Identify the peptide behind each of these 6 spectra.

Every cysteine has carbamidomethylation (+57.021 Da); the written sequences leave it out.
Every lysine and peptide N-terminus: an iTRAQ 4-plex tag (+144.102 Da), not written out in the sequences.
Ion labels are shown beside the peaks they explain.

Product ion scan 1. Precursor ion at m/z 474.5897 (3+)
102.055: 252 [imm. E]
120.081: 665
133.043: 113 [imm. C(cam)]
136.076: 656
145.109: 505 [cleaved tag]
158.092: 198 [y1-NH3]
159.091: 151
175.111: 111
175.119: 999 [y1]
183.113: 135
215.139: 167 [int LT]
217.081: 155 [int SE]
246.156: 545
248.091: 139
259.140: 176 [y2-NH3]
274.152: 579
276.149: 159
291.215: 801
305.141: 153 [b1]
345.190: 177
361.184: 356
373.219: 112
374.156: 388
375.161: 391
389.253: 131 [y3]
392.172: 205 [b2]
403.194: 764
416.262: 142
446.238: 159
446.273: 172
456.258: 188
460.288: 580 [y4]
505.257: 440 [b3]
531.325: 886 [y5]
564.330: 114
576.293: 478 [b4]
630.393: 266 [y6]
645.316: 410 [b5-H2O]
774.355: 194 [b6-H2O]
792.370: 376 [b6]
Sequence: CSLASEVAALTR
Estimated probability: 99%
Close rivals: n/a
Formula: C56[13C]3H104N17[15N]O20S
Error: +0.5 ppm
Cleavages seen: 9 of 11
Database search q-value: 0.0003
Species: Mus musculus

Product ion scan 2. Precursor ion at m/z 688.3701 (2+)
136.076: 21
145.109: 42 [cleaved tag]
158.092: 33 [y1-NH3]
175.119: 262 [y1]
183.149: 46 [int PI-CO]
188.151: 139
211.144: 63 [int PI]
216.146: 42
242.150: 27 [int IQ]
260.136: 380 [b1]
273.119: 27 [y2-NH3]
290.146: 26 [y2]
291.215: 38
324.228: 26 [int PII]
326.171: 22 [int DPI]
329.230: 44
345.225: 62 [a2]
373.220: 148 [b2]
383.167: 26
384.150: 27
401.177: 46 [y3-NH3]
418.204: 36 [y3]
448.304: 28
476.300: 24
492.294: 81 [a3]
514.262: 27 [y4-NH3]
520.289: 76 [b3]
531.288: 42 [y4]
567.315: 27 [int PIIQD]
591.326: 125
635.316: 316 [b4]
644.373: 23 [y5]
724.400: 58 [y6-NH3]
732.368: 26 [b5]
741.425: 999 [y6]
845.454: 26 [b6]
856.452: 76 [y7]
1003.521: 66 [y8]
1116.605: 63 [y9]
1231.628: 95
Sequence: DLFDPIIQDR
Estimated probability: 99%
Close rivals: n/a
Formula: C59[13C]3H98N15[15N]O19
Error: -0.6 ppm
Cleavages seen: 9 of 9
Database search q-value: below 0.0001
Species: Mus musculus

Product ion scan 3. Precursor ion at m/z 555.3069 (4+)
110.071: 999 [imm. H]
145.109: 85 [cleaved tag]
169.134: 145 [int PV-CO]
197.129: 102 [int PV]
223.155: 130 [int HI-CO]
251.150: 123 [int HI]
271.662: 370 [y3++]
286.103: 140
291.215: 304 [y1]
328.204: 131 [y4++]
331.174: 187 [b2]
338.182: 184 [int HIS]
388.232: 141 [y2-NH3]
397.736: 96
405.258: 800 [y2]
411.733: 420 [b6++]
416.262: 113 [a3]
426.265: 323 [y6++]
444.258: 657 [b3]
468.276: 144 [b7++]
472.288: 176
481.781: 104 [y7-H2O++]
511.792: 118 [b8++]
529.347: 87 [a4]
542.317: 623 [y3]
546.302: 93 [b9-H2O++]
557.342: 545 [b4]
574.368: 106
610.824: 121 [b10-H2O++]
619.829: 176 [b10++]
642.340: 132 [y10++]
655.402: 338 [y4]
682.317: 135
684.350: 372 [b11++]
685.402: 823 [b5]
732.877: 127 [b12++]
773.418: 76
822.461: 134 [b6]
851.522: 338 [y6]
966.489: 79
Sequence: GELIQHISSEEPVLHNK
Estimated probability: 99%
Close rivals: n/a
Formula: C92[13C]6H160N26[15N]2O30
Error: -0.6 ppm
Cleavages seen: 14 of 16
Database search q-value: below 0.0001
Species: Mus musculus

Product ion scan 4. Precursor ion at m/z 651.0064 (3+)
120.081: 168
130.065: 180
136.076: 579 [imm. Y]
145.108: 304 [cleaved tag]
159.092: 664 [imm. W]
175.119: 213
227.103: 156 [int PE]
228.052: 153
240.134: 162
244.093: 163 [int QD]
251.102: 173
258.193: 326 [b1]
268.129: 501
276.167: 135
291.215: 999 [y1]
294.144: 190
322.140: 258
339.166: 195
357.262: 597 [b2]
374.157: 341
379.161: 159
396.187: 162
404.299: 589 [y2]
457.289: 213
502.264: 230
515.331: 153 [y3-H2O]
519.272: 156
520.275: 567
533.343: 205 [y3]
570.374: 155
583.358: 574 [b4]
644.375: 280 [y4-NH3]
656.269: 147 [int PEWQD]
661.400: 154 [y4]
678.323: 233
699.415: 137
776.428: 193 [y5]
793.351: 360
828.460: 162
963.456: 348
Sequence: IVPEWQDYDQEIK
Estimated probability: 99%
Close rivals: n/a
Formula: C84[13C]6H135N19[15N]2O27
Error: -0.2 ppm
Cleavages seen: 8 of 12
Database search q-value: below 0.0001
Species: Mus musculus

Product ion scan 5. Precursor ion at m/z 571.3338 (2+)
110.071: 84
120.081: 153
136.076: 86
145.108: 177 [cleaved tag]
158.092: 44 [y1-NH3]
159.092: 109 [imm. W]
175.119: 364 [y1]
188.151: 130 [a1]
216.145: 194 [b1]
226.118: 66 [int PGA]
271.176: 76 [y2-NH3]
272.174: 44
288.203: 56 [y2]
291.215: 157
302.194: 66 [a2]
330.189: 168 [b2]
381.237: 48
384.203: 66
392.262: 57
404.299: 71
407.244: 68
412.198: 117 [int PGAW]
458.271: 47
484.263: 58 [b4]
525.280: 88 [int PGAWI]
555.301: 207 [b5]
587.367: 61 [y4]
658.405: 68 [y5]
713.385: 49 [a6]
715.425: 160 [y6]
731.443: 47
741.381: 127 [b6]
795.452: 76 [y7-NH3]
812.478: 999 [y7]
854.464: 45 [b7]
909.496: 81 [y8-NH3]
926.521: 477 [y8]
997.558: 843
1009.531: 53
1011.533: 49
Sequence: ANPGAWILR
Estimated probability: 99%
Close rivals: n/a
Formula: C50[13C]3H84N15[15N]O12
Error: +0.4 ppm
Cleavages seen: 8 of 8
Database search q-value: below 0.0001
Species: Mus musculus

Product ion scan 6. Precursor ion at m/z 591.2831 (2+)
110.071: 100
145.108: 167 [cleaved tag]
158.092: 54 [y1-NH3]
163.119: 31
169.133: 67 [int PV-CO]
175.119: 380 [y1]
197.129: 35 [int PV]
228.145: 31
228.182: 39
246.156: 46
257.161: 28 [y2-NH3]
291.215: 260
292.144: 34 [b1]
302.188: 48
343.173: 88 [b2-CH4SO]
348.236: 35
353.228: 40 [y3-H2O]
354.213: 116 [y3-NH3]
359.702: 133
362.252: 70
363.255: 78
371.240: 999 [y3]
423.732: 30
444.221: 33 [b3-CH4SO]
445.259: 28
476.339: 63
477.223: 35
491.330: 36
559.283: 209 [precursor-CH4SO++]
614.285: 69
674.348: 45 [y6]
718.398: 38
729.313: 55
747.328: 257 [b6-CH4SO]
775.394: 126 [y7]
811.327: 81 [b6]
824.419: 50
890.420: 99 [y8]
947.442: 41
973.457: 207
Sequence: M(+15.99)DTSTDPVR
Estimated probability: 99%
Close rivals: n/a
Formula: C44[13C]3H80N13[15N]O19S
Error: +0.1 ppm
Cleavages seen: 5 of 8
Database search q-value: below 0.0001
Species: Mus musculus

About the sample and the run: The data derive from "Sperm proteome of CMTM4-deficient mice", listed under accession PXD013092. The sample analysed here came from Mus musculus. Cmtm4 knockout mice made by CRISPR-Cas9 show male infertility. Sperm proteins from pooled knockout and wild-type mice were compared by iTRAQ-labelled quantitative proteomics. Pooled sperm proteins reduced with DTT, alkylated with iodoacetamide, trypsin digested overnight, iTRAQ labelled; analysed on a Q Exactive. Recorded for this sample: material: sperm; itraq mix: Cmtm4 knockout and wild type. The protein sample was treated with trypsin for digestion. The instrument was Q Exactive.